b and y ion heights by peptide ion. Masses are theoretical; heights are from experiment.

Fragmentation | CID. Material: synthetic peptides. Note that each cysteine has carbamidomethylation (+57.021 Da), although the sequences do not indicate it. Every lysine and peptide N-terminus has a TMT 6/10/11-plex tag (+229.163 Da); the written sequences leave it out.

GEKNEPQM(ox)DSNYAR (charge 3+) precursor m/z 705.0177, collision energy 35
508.79 100 b5++
610.29 83 y5+
752.38 83 b9++
1097.47 33 y9+

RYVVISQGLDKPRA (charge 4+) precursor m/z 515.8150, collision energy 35
193.64 3 b1++
246.16 1 y2+
272.50 1 y5+++
275.17 1 b2++
324.71 4 b3++
329.20 3 y7+++
343.21 9 y3+
350.74 97 y4++
374.24 7 b4++
386.27 5 b1+
400.90 4 y9+++
408.25 4 y5++
430.78 11 b5++
438.60 5 y10+++
464.79 4 y6++
471.62 19 y11+++
474.30 7 b6++
493.30 15 y7++
504.64 8 y12+++
538.33 8 b7++
549.33 7 b2+
557.33 8 y8++
559.00 1 y13+++
566.84 20 b8++
573.35 45 b11+++
600.85 20 y9++
605.70 5 b12+++
623.38 5 b9++
648.40 5 b3+
657.39 24 y10++
680.89 100 b10++
700.47 3 y4+
706.92 7 y11++
747.47 5 b4+
756.46 4 y12++
837.99 3 y13++
860.56 3 b5+

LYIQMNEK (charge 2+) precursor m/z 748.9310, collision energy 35
343.25 44 b1+
375.70 2 y4++
376.28 40 y1+
505.32 21 y2+
506.32 80 b2+
577.81 2 y7++
619.36 100 y3+
878.46 94 y5+
991.54 51 y6+
992.54 43 b6+
1121.59 35 b7+
1154.61 70 y7+

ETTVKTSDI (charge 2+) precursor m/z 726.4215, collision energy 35
359.21 3 b1+
460.26 1 b2+
509.32 7 b5++
559.84 6 b6++
561.31 2 b3+
603.36 6 b7++
660.87 100 b8++
792.47 4 y5+
891.53 2 y6+
992.58 2 y7+
1093.63 5 y8+

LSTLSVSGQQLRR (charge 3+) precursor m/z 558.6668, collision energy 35
175.12 25 y1+
286.68 2 y4++
331.22 5 y2+
343.25 20 b1+
350.71 5 y5++
379.23 2 y6++
422.74 11 y7++
430.29 9 b2+
444.30 7 y3+
472.28 9 y8++
515.79 14 y9++
531.33 43 b3+
572.36 7 y4+
622.86 9 y11++
644.42 36 b4+
666.37 93 y12++
700.42 9 y5+
731.45 64 b5+
750.44 100 b12++
757.44 9 y6+
830.52 14 b6+
844.47 7 y7+
917.55 14 b7+
943.54 7 y8+
974.57 7 b8+
1230.69 5 b10+
1343.77 2 b11+